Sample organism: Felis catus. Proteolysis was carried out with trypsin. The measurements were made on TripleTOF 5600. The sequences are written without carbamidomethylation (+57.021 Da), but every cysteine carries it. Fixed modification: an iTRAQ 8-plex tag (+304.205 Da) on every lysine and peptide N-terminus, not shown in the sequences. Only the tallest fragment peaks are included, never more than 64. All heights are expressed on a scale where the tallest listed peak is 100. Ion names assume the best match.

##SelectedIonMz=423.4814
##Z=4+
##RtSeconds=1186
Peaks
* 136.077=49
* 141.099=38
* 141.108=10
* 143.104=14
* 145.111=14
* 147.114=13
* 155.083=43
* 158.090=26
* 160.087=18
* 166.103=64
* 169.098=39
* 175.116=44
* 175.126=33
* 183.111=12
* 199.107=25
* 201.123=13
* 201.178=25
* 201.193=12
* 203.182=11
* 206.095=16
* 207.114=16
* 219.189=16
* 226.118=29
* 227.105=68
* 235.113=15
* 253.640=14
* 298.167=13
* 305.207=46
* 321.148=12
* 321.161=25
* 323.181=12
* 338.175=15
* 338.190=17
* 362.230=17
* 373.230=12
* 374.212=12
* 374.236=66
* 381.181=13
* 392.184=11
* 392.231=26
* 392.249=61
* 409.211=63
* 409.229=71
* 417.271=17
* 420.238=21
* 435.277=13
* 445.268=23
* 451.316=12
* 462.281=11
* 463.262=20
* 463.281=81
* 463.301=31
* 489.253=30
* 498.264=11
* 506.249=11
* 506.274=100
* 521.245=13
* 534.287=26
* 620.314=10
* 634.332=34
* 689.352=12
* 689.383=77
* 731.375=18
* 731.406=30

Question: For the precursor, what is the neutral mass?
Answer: The value is 1689.896 Da, the product of (m/z − 1.00728) and 4.

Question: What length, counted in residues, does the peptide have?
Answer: Its length is 14 residues.

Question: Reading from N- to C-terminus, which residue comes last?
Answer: Arginine, written R.

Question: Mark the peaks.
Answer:
| m/z | ion |
|---|---|
| 136.077 | imm Y |
| 158.090 | y(1)-NH3 |
| 175.116 | y(1) |
| 226.118 | APG internal |
| 253.640 | y(4)^2 |
| 321.161 | y(2)-NH3 |
| 392.249 | b(1) |
| 409.211 | y(3) |
| 445.268 | b(2)-H2O |
| 463.281 | b(2) |
| 489.253 | y(4)-NH3 |
| 506.274 | y(4) |
| 634.332 | y(6) |
| 689.383 | b(4) |
| 731.375 | y(7) |

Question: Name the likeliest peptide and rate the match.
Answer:
#1 SAPEVTAPGAPAYR 0.99

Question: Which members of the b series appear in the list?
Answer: b1, b2 and b4.